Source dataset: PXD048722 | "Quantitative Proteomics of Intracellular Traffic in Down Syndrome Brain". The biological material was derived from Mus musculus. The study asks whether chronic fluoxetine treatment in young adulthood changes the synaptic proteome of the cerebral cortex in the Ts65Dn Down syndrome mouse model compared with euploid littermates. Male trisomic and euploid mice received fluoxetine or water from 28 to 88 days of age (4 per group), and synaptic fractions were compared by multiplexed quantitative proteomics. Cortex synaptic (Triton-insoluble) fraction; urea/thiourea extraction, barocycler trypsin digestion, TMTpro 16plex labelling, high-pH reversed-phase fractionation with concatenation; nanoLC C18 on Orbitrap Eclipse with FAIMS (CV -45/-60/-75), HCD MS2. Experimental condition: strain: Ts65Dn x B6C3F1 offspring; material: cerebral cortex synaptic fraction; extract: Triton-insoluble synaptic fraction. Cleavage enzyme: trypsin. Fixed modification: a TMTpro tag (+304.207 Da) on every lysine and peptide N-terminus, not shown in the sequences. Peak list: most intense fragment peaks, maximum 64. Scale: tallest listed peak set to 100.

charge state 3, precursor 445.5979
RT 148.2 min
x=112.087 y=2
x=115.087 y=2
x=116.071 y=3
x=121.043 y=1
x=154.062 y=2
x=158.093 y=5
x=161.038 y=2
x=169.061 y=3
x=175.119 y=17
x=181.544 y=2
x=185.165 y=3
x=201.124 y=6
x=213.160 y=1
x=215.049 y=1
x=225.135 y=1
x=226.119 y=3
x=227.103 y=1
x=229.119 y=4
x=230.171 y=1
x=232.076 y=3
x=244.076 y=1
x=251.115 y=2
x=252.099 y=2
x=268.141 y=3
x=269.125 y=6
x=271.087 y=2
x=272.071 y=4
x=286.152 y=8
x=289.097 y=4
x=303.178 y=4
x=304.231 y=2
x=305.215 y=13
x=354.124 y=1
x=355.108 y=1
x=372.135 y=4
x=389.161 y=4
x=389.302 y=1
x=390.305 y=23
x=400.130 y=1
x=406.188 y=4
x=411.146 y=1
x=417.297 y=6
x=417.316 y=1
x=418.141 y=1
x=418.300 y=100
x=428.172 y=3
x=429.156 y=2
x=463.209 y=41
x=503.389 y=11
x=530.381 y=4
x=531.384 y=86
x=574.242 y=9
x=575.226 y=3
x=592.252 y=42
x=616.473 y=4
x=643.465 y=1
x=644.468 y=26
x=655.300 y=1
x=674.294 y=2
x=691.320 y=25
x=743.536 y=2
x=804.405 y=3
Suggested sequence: LIIVEGCQR [very high]
Mods: only the fixed ones
Chemical formula: C52[13C]7H104N14[15N]2O16S
Share of listed intensity explained: 87%
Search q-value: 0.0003
Residues whose order the peaks leave open: none
What each peak is: Imm-R-NH3 (112.087), y_1-NH3 (158.093), internal-GC (161.038), y_1 (175.119), internal-IV-CO (185.165), internal-VE-CO (201.124), internal-IV (213.160), internal-VE (229.119), internal-CQ (232.076), y_2-NH3 (286.152), internal-GCQ (289.097), y_2 (303.178), tag ion (305.215), y_3-NH3 (389.161), a_1 (390.305), y_3 (406.188), internal-EGCQ (418.141), b_1 (418.300), y_4 (463.209), a_2 (503.389), b_2 (531.384), y_5-H2O (574.242), y_5-NH3 (575.226), y_5 (592.252), a_3 (616.473), b_3 (644.468), y_6-NH3 (674.294), y_6 (691.320), b_4 (743.536), y_7 (804.405)